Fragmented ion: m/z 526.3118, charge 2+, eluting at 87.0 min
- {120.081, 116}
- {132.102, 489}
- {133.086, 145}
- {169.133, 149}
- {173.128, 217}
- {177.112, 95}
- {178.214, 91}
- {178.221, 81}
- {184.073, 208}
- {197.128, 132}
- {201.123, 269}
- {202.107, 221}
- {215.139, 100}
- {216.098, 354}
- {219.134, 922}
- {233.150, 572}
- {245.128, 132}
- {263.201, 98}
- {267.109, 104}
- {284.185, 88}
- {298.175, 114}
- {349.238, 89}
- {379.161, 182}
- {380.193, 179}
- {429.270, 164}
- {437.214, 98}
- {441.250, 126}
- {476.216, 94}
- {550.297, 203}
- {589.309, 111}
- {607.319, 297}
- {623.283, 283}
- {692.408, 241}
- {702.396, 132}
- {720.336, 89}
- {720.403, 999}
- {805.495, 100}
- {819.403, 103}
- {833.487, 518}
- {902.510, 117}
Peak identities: 132.102: y1 | 219.134: y2 | 267.109: b2 | 380.193: b3 | 437.214: b4 | 550.297: b5 | 607.319: b6 | 720.403: b7 | 833.487: b8 | 201.123: y2-H2O | 589.309: b6-H2O | 702.396: b7-H2O | 902.510: b9-H2O | 692.408: a7 | 805.495: a8
Likeliest peptide: EHIGIGLLSL
Confidence in the match: secure, 99%
Elemental formula: C48H82N12O14; Theoretical neutral mass: 1050.6073 Da; Precursor error: +1.6 ppm; Explained intensity: 54%; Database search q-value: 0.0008; Protein match: Proteasome activator complex subunit 4 (PSME4, Q14997); Precursor neutral mass: 1050.609 Da; Order not fixed by the main ion series: E1-H2

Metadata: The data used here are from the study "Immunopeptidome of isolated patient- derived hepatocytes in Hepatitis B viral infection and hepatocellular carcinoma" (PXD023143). The sample derives from Homo sapiens. Recorded for this sample: extract: HLA-I bound peptides (immunoprecipitation). Protease: none. The measurements used Orbitrap Fusion Lumos as the mass spectrometer and HCD for fragmentation.